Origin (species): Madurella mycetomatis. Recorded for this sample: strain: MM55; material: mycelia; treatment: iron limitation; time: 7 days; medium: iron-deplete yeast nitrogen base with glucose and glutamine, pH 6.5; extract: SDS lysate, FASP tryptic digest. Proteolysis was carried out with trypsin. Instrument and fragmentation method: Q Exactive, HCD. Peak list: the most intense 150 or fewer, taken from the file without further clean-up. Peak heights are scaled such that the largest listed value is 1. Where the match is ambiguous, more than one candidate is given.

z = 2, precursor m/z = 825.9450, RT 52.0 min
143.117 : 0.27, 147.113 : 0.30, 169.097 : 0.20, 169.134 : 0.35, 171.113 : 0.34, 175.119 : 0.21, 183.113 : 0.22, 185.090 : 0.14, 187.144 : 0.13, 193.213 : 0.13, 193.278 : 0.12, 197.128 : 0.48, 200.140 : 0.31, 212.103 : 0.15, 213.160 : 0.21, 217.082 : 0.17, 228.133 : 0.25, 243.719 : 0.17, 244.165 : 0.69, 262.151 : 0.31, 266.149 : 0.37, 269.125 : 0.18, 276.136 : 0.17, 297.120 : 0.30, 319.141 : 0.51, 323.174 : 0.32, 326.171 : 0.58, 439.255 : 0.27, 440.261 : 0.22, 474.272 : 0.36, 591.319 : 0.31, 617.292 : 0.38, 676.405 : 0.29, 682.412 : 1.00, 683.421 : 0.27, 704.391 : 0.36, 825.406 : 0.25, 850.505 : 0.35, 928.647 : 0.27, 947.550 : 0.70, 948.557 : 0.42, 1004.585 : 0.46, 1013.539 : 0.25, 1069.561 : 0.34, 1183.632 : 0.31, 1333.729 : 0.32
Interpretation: AVFGNASGPPAPVELPK, 0.99
Modifications: none
Matched intensity: 49%
Cleavages seen: 8 of 16
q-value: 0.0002
Taxon: Madurella mycetomatis
Observed mass: 1649.875 Da
Cleavage: one end was not made by the enzyme
Annotation:
y6	682.412
y9	947.550
y2	244.165
int(PVE)	326.171
int(FGN)	319.141
y10	1004.585
y9 isotope	948.557
int(PPA)	266.149
y8	850.505
b2	171.113
int(GPPA)	323.174
y14	1333.729
y1	147.113
int(PVEL)	439.255
y6 isotope	683.421
a2	143.117